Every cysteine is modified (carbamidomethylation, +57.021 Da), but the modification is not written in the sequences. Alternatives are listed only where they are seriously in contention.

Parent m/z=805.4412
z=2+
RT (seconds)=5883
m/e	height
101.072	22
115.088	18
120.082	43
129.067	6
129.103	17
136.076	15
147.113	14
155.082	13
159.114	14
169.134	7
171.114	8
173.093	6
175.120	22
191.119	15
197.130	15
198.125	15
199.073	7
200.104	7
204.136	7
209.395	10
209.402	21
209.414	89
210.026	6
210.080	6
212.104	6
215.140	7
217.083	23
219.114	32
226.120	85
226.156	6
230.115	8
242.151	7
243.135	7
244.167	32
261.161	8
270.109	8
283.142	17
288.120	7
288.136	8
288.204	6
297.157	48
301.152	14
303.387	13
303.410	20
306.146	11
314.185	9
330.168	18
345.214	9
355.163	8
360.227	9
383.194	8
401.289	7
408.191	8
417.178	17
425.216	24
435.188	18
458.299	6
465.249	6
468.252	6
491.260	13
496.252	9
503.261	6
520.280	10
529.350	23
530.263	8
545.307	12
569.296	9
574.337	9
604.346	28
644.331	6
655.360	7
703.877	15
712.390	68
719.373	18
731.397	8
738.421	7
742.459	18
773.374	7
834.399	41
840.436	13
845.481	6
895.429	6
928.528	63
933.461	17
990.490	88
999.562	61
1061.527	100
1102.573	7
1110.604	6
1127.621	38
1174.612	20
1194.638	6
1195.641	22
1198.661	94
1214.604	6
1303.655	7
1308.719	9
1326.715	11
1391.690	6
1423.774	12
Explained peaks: 175.12 -> y1 +R, 288.20 -> y2 +L, 401.29 -> y3 +L, 529.35 -> y5 +GA, 742.46 -> y7 +NV, 928.53 -> y9 +GE, 999.56 -> y10 +A, 1127.62 -> y11 +Q, 1198.66 -> y12 +A, 1326.72 -> y13 +Q, 1423.77 -> y14 +P, 712.39 -> y14²⁺, 1110.60 -> y11-NH3, 1308.72 -> y13-H2O, 703.88 -> y14-NH3²⁺, 465.25 -> b5-H2O, 159.11 -> a2, 242.15 -> int. GAL, 297.16 -> int. PQA, 425.22 -> int. PQAQ, 496.25 -> int. PQAQA, 101.07 -> immonium Q
Top candidate: SVPQAQAGENVGALLR 0.99
Mods: none
Elemental formula: C68H116N22O23
Theoretical neutral mass: 1608.8584 Da
Precursor mass error: +5.9 ppm
Backbone bonds with an ion: 11 of 15
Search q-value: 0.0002
Taxon: Drosophila melanogaster
Observed mass: 1608.868 Da
Stretches of unproven order: S1-V2, G8-E9, N10-V11, G12-A13
Likely interfering peptide: FASEIAGVDDLGTTGR, charge 2, m/z 804.90; its peaks: 219.11 -> b2, 306.15 -> b3, 435.19 -> b4, 491.26 -> y5, 604.35 -> y6, 719.37 -> y7, 834.40 -> y8, 990.49 -> y10, 1061.53 -> y11, 1174.61 -> y12, 1303.66 -> y13

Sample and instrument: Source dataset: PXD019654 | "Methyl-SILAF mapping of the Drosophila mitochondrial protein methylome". Material from Drosophila melanogaster was analysed. Proteolysis: trypsin. Frag. method: HCD.